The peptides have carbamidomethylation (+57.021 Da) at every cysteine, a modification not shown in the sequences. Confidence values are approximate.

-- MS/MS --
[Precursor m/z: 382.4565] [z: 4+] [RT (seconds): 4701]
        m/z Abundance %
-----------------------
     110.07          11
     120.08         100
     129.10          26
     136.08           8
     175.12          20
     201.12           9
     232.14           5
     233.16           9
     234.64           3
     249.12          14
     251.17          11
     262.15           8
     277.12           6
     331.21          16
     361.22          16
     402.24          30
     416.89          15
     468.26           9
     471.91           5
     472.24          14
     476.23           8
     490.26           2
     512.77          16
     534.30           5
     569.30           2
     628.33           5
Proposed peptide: LFEIKENGQHVGR
Confidence in the match: confident, 99%
Modified residues: none
Elemental formula: C67H107N21O20
Precursor mass error: -2.1 ppm
Matched intensity: 58%
Cleavages seen: 7 of 12
Taxon: Pseudomonas putida
Peak assignments: imm. H at 110.07 | imm. F at 120.08 | y1 at 175.12 | y2 at 232.14 | a2 at 233.16 | y4^2+ at 234.64 | internal FE-28 at 249.12 | internal FE at 277.12 | y3 at 331.21 | y4 at 468.26 | y12^3+ at 471.91 | y9^2+ at 512.77 | y10^2+ at 569.30

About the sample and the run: Taxon: Pseudomonas putida KT2440. Sample details: strain: PaW85 (KT2440 isogenic); material: whole cells; genotype: truA deletion; medium: M9 glucose + casamino acids; time: mid-log phase. The protein sample was treated with trypsin for digestion. Instrument | LTQ Orbitrap XL.